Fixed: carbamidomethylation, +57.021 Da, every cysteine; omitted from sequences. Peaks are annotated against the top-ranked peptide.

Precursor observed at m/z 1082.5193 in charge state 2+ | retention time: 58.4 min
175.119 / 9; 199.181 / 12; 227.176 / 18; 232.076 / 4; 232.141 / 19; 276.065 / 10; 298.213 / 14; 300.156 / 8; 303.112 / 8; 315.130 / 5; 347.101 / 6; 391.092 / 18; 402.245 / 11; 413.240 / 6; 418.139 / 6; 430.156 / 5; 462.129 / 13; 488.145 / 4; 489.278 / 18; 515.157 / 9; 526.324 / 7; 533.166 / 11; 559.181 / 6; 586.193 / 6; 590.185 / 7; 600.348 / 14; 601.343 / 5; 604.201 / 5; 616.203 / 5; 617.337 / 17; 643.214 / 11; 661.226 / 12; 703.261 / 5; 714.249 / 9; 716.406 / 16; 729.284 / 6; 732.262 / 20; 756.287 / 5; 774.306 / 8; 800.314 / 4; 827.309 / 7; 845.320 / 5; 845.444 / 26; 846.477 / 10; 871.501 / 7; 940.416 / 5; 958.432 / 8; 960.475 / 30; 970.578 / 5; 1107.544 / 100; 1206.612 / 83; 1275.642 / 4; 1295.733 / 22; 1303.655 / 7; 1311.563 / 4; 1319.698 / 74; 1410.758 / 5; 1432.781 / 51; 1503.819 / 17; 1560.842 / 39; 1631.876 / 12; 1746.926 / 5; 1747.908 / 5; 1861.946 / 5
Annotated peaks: 175.119 is y1 | 232.141 is y2 | 402.245 is y4 | 489.278 is y5 | 617.337 is y6 | 716.406 is y7 | 845.444 is y8 | 960.475 is y9 | 1107.544 is y10 | 1206.612 is y11 | 1319.698 is y12 | 1432.781 is y13 | 1503.819 is y14 | 1560.842 is y15 | 1631.876 is y16 | 1861.946 is y18 | 303.112 is b3 | 418.139 is b4 | 533.166 is b5 | 604.201 is b6 | 661.226 is b7 | 732.262 is b8 | 958.432 is b10 | 515.157 is b5-18 | 586.193 is b6-18 | 643.214 is b7-18 | 714.249 is b8-18 | 940.416 is b10-18 | 199.181 is internal LL-28 | 227.176 is internal LL | 232.076 is internal AC | 276.065 is internal CD | 298.213 is internal ALL | 315.130 is internal DAGA | 347.101 is internal ACD | 391.092 is internal CDD | 462.129 is internal ACDD
Assignment: AACDDAGALLVFDEVQSGIGR [99%]
Formula: C91H146N26O33S
Mass error: -1.2 ppm
Share of listed intensity explained: 80%
Bonds covered: 17 of 20
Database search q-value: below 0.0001
Protein match: Acetylornithine aminotransferase (argD, Q0RFA9)
Measured neutral mass: 2163.024 Da
Order not fixed by the main ion series: A1-C3, G18-I19

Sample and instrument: The sample comes from Frankia alni ACN14a. Sample conditions: strain: ACN14a. enzyme=trypsin. Data acquired on Q Exactive.